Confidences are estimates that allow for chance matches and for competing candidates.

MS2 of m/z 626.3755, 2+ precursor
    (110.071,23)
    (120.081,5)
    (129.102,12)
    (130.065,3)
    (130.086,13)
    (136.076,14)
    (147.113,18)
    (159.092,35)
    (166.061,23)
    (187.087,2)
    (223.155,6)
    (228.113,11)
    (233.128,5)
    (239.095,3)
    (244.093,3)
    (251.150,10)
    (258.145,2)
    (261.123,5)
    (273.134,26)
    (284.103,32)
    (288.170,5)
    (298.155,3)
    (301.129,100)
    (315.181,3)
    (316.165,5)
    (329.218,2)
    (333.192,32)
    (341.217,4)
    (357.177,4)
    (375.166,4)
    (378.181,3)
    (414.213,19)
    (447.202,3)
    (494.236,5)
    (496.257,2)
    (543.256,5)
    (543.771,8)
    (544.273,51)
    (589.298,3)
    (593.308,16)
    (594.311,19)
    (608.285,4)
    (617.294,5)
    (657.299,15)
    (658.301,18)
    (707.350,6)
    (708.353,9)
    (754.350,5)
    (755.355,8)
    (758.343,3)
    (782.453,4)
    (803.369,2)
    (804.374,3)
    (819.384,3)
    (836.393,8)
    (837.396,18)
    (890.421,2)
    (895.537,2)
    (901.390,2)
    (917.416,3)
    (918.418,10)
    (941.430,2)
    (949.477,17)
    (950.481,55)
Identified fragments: 147.113: y1, 782.453: y8, 895.537: y9, 258.145: b3, 129.102: y1-18, 130.086: y1-17, 110.071: immonium H
Peptide call: ISGVIGHVISAAK
Conf.: highly likely, 90%
Other contenders: none close
Mods: none
Molecular formula: C56H98N16O16
Share of listed intensity explained: 10%
Bond coverage: 4 of 12
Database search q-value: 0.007
Source protein: Protein transport protein SEC23 (A0A0F7SNX4)
Location: 412-424
Organism: Phaffia rhodozyma
Likely co-fragmented peptide: YHLENPYWK, charge 2, m/z 625.30; its peaks: 301.129: b2, 333.192: y2, 414.213: b3, 496.257: y3, 543.256: b4, 593.308: y4, 657.299: b5, 707.350: y5, 754.350: b6, 836.393: y6, 917.416: b7, 949.477: y7

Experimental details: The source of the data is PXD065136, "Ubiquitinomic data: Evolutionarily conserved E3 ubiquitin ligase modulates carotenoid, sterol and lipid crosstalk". Species: Phaffia rhodozyma. Sample details: strain: CBS 6938; genotype: wild type; material: cells; time: 12 h culture; extract: K-ε-GG ubiquitin remnant peptide enrichment. The protein sample was treated with trypsin for digestion. Mass spectrometer Q Exactive HF-X, fragmentation HCD.